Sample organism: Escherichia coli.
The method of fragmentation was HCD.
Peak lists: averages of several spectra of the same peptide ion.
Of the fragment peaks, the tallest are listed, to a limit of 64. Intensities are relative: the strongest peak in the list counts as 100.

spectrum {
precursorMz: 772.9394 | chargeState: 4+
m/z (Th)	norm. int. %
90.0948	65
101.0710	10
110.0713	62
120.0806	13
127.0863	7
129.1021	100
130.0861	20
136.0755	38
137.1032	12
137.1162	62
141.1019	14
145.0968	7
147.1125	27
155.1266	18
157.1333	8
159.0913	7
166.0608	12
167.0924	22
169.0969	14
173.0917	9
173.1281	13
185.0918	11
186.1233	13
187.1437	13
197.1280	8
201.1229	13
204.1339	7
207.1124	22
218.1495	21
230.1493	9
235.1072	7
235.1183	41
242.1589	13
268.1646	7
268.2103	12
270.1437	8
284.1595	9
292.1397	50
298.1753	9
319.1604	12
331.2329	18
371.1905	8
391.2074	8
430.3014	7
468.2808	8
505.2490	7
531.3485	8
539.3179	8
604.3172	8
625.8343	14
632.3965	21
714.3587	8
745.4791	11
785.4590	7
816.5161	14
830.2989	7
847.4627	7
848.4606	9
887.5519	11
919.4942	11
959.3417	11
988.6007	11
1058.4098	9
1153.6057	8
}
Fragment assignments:
* 147.1125 = y_1 +K
* 218.1495 = y_2 +A
* 331.2329 = y_3 +L
* 430.3014 = y_4 +V
* 531.3485 = y_5 +T
* 632.3965 = y_6 +T
* 745.4791 = y_7 +I
* 816.5161 = y_8 +A
* 887.5519 = y_9 +A
* 988.6007 = y_10 +T
* 129.1021 = y_1-H2O
* 130.0861 = y_1-NH3
* 201.1229 = y_2-NH3
* 604.3172 = internal PHVNVG
* 110.0713 = immonium H
Suggested sequence: TK(+8)PHVNVGTIGHVDHGKTTLTAAITTVLAK
ID confidence: 0.90
Mods: a heavy SILAC label on K2 | Theoretical neutral mass: 3087.7284 Da | Backbone bonds with an ion: 10 of 29